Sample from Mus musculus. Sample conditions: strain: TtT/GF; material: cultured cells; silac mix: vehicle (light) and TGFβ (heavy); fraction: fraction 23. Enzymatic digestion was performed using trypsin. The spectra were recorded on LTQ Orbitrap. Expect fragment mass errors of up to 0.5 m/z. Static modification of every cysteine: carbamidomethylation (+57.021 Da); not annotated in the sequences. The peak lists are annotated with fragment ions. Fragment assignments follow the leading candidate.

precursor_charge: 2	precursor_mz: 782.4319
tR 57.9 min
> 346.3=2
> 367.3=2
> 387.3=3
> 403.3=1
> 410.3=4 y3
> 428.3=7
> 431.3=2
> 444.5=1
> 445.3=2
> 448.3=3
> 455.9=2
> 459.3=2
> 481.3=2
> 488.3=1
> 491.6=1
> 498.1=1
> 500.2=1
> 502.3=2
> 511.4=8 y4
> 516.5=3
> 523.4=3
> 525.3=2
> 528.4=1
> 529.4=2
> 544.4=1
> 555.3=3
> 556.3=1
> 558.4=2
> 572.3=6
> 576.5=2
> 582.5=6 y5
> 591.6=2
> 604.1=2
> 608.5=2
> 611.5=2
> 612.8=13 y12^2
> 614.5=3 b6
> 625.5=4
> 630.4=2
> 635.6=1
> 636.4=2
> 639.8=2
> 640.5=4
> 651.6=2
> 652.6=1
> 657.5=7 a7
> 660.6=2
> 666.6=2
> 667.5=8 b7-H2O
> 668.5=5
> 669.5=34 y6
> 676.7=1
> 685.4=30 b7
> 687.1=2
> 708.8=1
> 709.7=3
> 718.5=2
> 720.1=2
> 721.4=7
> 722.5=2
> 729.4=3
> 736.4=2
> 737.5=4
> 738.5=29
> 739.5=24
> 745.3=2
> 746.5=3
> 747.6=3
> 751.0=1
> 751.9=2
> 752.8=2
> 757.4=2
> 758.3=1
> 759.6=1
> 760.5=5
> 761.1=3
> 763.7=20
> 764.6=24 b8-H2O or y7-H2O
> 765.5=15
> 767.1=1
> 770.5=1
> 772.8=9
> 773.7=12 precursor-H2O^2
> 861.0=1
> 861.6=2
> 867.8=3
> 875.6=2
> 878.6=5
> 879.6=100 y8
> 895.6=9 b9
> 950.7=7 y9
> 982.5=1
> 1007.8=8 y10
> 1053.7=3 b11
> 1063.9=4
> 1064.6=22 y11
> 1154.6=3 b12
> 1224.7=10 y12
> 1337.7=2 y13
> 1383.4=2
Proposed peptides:
1) LLLCGGAPLSATTQR(+6.02) (0.99)
Mods: a heavy SILAC label on R15 | Theoretical neutral mass: 1562.8546 Da | Mass error: -3.4 ppm | Intensity explained: 53% | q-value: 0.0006 | From protein: Fatty acid CoA ligase Acsl3 (Acsl3, Q9CZW4) | Residues the ladder does not order: P8-L9, T13-R15